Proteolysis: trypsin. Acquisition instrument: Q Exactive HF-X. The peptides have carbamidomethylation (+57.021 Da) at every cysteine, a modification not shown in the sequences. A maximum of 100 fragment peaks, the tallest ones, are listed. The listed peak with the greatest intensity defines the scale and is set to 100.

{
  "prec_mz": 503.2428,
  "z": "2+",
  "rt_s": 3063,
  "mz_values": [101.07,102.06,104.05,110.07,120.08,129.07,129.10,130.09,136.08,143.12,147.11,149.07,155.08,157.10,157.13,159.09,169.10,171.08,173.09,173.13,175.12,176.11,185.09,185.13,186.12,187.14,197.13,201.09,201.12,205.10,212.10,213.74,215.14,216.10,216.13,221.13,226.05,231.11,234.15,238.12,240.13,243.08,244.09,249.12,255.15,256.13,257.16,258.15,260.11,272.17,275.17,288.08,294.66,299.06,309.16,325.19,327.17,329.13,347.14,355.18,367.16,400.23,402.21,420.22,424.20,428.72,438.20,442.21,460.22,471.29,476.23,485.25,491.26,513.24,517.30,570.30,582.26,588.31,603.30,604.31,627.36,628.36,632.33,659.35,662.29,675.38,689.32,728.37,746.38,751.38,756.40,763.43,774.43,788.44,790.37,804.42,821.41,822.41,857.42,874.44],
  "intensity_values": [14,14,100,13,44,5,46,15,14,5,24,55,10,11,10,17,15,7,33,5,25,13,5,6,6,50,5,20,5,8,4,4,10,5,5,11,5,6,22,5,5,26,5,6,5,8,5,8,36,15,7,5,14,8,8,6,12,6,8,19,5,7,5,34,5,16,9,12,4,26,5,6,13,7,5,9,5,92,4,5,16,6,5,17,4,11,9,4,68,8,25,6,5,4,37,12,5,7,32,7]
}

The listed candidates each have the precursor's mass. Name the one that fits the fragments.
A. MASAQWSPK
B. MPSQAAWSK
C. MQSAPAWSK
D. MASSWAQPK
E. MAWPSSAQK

Pick C, MQSAPAWSK. b and y ions matched to peaks: 3 for A, 5 for B, 11 for C, 3 for D and 4 for E.

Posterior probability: 99%
Identified fragments: 101.07: imm. Q, 104.05: imm. M, 129.10: y1-H2O, 130.09: y1-NH3, 147.11: y1, 159.09: imm. W, 216.13: y2-H2O, 234.15: y2, 238.12: int. SAP-H2O, 240.13: int. APA, 243.08: b2-NH3, 256.13: int. SAP, 260.11: b2, 294.66: y5++, 327.17: int. SAPA, 329.13: b3-H2O, 347.14: b3, 355.18: int. PAW, 402.21: y3-H2O, 420.22: y3, 428.72: y8-H2O++, 442.21: int. PAWS, 491.26: y4, 570.30: y5-H2O, 588.31: y5, 659.35: y6, 728.37: y7-H2O, 746.38: y7, 874.44: y8